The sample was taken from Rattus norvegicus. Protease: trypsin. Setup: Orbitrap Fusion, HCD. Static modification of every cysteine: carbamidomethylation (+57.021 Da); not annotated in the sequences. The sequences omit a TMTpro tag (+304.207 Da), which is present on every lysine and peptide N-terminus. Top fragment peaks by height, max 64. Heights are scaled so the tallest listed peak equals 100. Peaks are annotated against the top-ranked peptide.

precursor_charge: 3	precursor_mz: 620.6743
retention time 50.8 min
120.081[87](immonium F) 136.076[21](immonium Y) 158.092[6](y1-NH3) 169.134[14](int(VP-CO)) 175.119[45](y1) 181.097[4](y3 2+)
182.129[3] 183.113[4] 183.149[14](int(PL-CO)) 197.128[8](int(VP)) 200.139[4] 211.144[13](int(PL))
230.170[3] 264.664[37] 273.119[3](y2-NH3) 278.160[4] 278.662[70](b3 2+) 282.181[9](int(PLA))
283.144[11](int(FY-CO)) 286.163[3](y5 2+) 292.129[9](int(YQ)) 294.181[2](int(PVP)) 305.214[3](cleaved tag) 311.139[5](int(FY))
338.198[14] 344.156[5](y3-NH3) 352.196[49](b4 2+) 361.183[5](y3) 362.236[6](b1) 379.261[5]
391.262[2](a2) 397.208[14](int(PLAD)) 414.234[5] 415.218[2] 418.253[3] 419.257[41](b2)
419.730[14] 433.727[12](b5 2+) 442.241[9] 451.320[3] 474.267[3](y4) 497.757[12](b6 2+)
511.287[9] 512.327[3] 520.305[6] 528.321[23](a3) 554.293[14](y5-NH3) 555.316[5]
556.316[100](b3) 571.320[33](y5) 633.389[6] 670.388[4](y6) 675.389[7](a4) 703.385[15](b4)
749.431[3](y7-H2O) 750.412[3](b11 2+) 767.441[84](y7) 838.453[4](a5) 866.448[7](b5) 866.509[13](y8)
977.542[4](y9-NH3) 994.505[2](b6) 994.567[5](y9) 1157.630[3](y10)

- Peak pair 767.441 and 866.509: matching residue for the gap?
  The gap is 99.068, which matches valine (V), residue mass 99.068.

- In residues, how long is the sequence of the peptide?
  14 residues in total.

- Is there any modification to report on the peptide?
  The answer is no.

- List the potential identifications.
  GGHFYQVPVPLADR
Match confidence: 99%
Next best: none

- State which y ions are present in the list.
  y1, y3, y4, y5, y6, y7, y8, y9 and y10.

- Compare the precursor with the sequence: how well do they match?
  The mass error is -0.2 ppm, as the calculated m/z is 620.6744.

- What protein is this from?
  Small ribosomal subunit protein uS7m (Mrps7, Q5I0K8), residues 164 to 177.